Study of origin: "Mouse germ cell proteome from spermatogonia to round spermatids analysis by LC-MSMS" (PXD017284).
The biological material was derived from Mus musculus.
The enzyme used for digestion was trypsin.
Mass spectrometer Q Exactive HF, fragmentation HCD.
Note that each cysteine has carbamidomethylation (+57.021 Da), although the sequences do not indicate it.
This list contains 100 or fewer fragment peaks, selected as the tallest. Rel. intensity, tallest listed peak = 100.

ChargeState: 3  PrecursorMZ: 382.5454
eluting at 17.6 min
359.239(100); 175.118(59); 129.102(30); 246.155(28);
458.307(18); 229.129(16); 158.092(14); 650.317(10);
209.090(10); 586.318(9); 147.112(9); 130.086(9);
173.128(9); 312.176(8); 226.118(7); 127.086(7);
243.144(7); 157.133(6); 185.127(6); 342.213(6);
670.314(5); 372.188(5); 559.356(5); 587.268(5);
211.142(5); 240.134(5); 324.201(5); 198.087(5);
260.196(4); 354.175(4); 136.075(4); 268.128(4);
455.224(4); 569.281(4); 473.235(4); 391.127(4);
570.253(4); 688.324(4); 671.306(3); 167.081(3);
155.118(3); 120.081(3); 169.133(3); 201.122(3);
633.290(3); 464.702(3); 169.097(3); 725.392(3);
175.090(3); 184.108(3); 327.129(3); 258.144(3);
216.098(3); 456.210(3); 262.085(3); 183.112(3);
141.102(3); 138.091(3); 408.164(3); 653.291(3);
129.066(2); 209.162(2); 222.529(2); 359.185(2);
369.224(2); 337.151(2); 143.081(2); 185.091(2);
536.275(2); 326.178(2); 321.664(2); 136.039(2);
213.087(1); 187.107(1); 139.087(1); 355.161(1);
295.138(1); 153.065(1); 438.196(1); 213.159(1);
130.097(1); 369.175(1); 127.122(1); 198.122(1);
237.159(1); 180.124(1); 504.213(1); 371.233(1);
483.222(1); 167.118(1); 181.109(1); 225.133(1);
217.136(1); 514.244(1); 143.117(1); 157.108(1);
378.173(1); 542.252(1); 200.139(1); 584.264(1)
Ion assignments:
y1-H2O	157.108
int(LA-CO)	157.133
y1-NH3	158.092
int(TV-CO)	173.128
y1	175.118
y3(2+)	180.124
int(TV-H2O)	183.112
int(LA)	185.127
int(TN-H2O)	198.087
int(TV)	201.122
int(VL)	213.159
int(TN)	216.098
b2-H2O	225.133
b2-NH3	226.118
y2-NH3	229.129
int(KE-H2O)	240.134
b2	243.144
y2	246.155
int(KE)	258.144
y3-NH3	342.213
b3-H2O	354.175
b3-NH3	355.161
y3	359.239
b3	372.188
b4-H2O	455.224
b4-NH3	456.210
y4	458.307
b4	473.235
y5	559.356
b5-NH3	570.253
b5	587.268
b6-H2O	670.314
b6-NH3	671.306
b6	688.324
Assignment: NKETNTVLAR [0.98]
Molecular formula: C47H84N16O17; Calculated monoisotopic mass: 1144.6200 Da; Explained intensity: 62%; Source protein: RalBP1-associated Eps domain-containing protein 1 (Reps1, O54916); Protein positions: 754-763; Neutral mass: 1144.614 Da